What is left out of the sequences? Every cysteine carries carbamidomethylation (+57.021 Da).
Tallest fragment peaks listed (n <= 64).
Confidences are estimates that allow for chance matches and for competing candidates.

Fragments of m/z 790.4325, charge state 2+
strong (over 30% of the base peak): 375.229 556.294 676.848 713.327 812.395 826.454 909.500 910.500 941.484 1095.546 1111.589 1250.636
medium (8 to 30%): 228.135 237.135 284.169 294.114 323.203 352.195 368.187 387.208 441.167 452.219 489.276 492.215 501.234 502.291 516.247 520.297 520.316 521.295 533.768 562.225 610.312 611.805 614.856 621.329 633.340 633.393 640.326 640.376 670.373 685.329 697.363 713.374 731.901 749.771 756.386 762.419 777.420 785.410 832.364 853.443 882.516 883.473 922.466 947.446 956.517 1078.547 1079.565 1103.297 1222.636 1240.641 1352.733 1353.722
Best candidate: VQLQGLDLSHNSLR (confidence 0.99)
Mods: none | Elemental formula: C67H114N22O22 | Calculated mass: 1578.8478 Da | Error: +1.7 ppm | Backbone bonds with an ion: 6 of 13 | Order taken from the database: V1-Q2, L3-Q4, G5-L6, S9-H10, N11-R14
Ions assigned:
m/z 1111.589: y10
m/z 826.454: y7
m/z 941.484: y8
m/z 556.294: y10++
m/z 1352.733: y12
m/z 731.901: y13-H2O++
m/z 713.374: y6
m/z 228.135: b2
m/z 489.276: y4

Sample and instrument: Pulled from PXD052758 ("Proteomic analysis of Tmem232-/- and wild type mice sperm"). The sample material stems from Mus musculus. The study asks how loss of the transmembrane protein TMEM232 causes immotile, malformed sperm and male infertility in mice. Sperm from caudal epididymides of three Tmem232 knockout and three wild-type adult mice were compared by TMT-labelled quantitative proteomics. Sperm lysed in 8 M urea with protease inhibitors, sonicated, BCA-quantified, trypsin-digested, TMT-labelled; UPLC coupled to timsTOF Pro; MaxQuant search against UniProt mouse. Sample details: material: sperm from caudal epididymis; time: 8 weeks old; multiplexed genotypes: Tmem232 knockout and wild type. Cleaved with trypsin. Spectra were acquired on timsTOF Pro. These are deconvoluted peaks, so an ion of higher charge, the precursor included, can appear at its 1+ m/z.